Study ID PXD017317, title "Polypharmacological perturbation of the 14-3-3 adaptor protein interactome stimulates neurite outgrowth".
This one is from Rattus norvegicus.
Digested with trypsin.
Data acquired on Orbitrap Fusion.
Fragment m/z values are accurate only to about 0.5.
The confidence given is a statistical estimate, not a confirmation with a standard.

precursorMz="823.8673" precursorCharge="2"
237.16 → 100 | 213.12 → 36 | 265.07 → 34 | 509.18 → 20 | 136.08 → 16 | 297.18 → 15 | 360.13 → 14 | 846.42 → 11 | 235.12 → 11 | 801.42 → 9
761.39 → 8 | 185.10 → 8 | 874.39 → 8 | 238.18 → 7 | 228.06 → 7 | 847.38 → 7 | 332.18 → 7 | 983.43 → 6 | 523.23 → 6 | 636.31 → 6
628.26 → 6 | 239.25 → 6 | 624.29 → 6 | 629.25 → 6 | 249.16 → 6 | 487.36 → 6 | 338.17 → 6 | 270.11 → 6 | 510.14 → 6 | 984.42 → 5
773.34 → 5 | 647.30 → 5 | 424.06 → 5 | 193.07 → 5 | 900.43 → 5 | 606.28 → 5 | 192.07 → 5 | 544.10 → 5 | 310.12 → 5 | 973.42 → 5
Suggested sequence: TYLNGDHVTHPDFM 0.99
Chemical formula: C73H103N19O23S | Calculated mass: 1645.7195 Da | Precursor mass error: +0.3 ppm | Backbone bonds with an ion: 5 of 13 | Source protein: Glutathione S-transferase class-mu 26 kDa isozyme (P08515) | Protein's organism: Schistosoma japonicum | Cleavage: one end was not made by the enzyme | Order not fixed by the main ion series: T1-Y2, L3-H7, T9-H10, P11-D12, F13-M14
Marked peaks:
237.16 → 100 <a2> | 213.12 → 36 <none> | 265.07 → 34 <b2> | 509.18 → 20 <y4> | 136.08 → 16 <immonium Y> | 297.18 → 15 <y2> | 360.13 → 14 <b3-18> | 846.42 → 11 <y7> | 235.12 → 11 <none> | 801.42 → 9 <b7>
761.39 → 8 <none> | 185.10 → 8 <none> | 874.39 → 8 <none> | 238.18 → 7 <none> | 228.06 → 7 <none> | 847.38 → 7 <y7+i> | 332.18 → 7 <none> | 983.43 → 6 <none> | 523.23 → 6 <none> | 636.31 → 6 <a6>
628.26 → 6 <y5-18> | 239.25 → 6 <none> | 624.29 → 6 <none> | 629.25 → 6 <none> | 249.16 → 6 <none> | 487.36 → 6 <none> | 338.17 → 6 <none> | 270.11 → 6 <none> | 510.14 → 6 <y4+i> | 984.42 → 5 <none>
773.34 → 5 <none> | 647.30 → 5 <b6-17> | 424.06 → 5 <none> | 193.07 → 5 <none> | 900.43 → 5 <b8> | 606.28 → 5 <none> | 192.07 → 5 <none> | 544.10 → 5 <none> | 310.12 → 5 <none> | 973.42 → 5 <none>